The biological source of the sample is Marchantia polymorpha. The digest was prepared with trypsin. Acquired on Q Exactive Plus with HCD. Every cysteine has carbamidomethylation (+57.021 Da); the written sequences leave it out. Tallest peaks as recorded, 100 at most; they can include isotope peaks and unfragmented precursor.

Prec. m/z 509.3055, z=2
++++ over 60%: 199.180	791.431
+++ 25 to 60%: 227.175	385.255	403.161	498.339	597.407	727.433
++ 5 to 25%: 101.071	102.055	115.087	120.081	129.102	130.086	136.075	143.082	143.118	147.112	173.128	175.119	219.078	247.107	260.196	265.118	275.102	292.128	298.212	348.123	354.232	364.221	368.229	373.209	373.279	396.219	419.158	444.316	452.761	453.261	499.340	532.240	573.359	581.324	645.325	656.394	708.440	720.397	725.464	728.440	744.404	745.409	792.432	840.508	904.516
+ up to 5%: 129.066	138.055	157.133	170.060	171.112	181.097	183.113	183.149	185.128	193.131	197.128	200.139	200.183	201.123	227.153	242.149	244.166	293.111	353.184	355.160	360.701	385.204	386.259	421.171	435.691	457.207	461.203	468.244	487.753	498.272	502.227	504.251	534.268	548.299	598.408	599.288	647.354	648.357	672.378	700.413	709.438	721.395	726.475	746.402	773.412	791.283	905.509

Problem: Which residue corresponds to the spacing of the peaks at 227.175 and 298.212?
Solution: Gap: 71.037 | Match: alanine (A) | Residue mass: 71.037

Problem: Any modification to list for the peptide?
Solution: Yes. Modification entry: oxidation on M4.

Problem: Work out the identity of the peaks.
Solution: 147.11 y_1 +K, 260.20 y_2 +L, 373.28 y_3 +L, 444.32 y_4 +A, 573.36 y_5 +E, 720.40 y_6 +M(ox), 360.70 y_6++, 791.43 y_7 +A, 396.22 y_7++, 904.52 y_8 +L, 452.76 y_8++, 227.18 b_2 +LL, 298.21 b_3 +A, 645.33 b_6 +M(ox)EA, 129.10 y_1-H2O, 130.09 y_1-NH3, 656.39 y_6-CH4SO, 727.43 y_7-CH4SO, 364.22 y_7-CH4SO++, 581.32 b_6-CH4SO, 199.18 a_2, 348.12 int AM(ox)E, 419.16 int AM(ox)EA, 461.20 int LAM(ox)E, 102.06 imm(E), 200.18 a_2 isotope, 453.26 y_8++ isotope, 721.40 y_6 isotope, 728.44 y_7-CH4SO isotope, 792.43 y_7 isotope

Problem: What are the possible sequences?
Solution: LLAM(ox)EALLK
Match probability: 0.99
Alternatives: none

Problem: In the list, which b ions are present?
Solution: b2, b3 and b6.

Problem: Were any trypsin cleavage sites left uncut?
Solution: No site was missed.